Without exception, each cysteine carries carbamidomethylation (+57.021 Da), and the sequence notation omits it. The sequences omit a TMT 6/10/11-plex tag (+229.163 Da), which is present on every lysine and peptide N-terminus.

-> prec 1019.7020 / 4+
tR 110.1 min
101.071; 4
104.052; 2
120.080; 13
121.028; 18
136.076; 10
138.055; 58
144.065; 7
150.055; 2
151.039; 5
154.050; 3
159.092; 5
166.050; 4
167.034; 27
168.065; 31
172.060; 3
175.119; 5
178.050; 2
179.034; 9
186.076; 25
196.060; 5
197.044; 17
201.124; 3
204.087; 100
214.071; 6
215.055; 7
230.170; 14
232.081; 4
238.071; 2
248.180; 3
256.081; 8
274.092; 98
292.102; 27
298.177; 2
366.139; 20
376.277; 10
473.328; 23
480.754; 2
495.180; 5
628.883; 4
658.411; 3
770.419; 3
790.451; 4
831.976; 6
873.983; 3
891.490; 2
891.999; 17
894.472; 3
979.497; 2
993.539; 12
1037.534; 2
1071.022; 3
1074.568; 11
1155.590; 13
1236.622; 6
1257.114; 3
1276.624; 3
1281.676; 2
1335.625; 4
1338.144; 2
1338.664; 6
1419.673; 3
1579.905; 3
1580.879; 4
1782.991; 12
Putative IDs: unidentified
Measured neutral mass: 4074.779 Da

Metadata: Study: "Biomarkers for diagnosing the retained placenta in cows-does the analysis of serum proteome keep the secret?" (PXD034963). Species of origin: Bos taurus. Recorded for this sample: material: serum; time: 12-24 h after calving; mixed groups: retained placenta and physiologic puerperium samples plus pooled internal standard. The protein sample was treated with trypsin for digestion. For these measurements the instrument was Q Exactive.